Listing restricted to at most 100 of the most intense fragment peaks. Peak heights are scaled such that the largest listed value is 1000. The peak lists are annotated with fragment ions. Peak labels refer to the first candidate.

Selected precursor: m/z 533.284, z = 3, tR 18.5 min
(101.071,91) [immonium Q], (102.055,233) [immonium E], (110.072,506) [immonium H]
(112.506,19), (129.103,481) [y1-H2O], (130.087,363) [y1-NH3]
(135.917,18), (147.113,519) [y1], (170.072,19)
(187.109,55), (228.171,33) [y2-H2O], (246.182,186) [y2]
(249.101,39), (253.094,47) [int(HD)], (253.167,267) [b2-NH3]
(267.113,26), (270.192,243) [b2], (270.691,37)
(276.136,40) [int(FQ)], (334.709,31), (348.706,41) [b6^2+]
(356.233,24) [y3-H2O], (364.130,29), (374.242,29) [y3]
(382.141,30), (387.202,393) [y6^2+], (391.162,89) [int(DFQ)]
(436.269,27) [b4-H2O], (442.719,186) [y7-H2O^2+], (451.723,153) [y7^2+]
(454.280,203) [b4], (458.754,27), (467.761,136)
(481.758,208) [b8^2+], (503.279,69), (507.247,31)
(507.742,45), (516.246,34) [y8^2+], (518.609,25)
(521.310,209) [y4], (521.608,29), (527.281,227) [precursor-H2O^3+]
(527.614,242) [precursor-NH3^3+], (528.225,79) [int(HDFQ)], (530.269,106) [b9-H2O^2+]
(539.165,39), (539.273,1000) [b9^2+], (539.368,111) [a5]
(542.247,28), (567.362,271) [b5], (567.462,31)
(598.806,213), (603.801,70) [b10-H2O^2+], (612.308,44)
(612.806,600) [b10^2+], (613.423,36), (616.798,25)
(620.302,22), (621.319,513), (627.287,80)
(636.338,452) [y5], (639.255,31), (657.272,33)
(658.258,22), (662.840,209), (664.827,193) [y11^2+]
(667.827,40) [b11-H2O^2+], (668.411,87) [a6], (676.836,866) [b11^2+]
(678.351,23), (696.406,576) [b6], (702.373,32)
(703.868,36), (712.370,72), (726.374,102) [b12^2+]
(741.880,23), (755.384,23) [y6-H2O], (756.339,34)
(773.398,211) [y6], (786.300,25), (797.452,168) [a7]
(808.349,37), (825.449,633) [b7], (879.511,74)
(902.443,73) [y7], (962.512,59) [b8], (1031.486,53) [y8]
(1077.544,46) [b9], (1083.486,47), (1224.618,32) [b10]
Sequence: LRPSIEEHDFQVK - 0.99
Modified residues: none | Protein: Translation initiation factor IF-3 (infC, A0A1M6F777) | Neutral mass: 1596.830 Da | Residues whose order the peaks leave open: L1-R2, P3-S4

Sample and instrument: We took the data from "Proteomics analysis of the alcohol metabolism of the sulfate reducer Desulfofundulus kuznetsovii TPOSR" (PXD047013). Species sampled: Desulfofundulus sp. TPOSR. Sample details: strain: TPOSR (DSM 110707); genome: GCF_011393055.1; material: cells; treatment: lactate (20 mM) as electron donor; time: mid-exponential phase. Enzyme used for proteolysis: trypsin. Instrument: Orbitrap Exploris 480, HCD.